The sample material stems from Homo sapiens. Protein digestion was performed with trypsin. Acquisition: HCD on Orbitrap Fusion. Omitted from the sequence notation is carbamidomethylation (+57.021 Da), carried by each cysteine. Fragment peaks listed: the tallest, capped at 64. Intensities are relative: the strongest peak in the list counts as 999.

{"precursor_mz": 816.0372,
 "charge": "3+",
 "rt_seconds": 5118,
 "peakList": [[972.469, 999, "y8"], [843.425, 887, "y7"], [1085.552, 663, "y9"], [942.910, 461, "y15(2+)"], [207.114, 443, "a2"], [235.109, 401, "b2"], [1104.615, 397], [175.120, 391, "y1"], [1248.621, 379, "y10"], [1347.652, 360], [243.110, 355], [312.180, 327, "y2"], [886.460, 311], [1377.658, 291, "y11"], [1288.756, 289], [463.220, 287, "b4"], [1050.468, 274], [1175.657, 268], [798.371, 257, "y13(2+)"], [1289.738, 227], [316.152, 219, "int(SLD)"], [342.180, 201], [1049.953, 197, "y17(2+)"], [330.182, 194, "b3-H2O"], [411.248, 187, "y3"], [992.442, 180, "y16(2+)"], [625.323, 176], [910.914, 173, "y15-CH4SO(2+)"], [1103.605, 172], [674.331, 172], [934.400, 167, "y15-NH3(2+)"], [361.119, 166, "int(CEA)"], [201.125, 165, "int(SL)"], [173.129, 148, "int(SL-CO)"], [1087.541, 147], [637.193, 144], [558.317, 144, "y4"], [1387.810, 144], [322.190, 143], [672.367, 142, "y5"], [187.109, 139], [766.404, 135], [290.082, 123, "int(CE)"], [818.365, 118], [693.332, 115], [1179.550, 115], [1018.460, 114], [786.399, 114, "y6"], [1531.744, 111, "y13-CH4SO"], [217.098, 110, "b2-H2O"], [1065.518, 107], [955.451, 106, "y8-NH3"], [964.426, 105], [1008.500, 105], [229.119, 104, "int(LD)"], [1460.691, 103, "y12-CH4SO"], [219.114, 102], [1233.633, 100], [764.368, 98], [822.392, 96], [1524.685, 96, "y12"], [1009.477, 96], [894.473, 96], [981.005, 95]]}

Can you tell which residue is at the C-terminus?
Arginine [R].

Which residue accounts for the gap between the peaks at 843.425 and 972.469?
gap=129.044; residue=glutamate (E); residue mass=129.043

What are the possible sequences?
1) FSLDVCEAM(ox)EYLEGNNFVHR 99%

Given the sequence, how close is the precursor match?
The m/z should be 816.0316 in theory, so the error is +6.9 ppm.